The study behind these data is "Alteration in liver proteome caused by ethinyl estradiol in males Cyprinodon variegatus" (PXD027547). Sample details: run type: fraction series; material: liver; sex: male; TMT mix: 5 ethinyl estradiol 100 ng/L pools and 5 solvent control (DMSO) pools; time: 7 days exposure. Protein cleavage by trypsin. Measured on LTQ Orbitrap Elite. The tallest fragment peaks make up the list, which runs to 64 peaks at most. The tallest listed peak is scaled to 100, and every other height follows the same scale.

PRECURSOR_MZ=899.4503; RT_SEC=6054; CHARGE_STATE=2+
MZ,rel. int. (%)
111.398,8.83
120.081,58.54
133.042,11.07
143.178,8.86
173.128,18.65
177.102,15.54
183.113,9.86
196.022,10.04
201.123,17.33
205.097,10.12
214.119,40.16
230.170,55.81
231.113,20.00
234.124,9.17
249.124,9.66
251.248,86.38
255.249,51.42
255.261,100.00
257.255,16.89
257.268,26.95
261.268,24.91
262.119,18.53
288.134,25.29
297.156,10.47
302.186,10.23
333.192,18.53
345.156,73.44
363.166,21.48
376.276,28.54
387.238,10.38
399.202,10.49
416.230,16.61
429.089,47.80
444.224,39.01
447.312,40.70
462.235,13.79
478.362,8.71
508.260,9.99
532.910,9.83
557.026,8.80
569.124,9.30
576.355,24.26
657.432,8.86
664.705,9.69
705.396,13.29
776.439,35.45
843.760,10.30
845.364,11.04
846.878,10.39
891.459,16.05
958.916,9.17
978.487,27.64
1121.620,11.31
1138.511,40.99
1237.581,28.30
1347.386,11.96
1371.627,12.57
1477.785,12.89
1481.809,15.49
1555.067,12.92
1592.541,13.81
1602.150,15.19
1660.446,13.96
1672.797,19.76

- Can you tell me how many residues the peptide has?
  It contains 15 residues.

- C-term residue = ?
  Lysine (K)

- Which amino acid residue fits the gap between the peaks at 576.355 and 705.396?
  The gap is 129.041, which matches glutamate (E), residue mass 129.043.

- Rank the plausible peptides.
  VGGFTVVC[Carbamidomethyl]SDAEEAK[TMT6plex] (99%)

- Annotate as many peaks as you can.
  y1 at 376.276; y2 at 447.312; y3 at 576.355; y4 at 705.396; y5 at 776.439; y6 at 891.459; y7 at 978.487; y8 at 1138.511; y9 at 1237.581; b3 at 214.119; b5 at 462.235; b5-H2O at 444.224; int. GGF at 262.119; int. GGFT at 363.166; immonium F at 120.081; immonium C(cam) at 133.042; tag ion at 230.170

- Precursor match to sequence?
  The error is +2.4 ppm, given a calculated m/z of 899.4482.

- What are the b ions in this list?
  b3 and b5.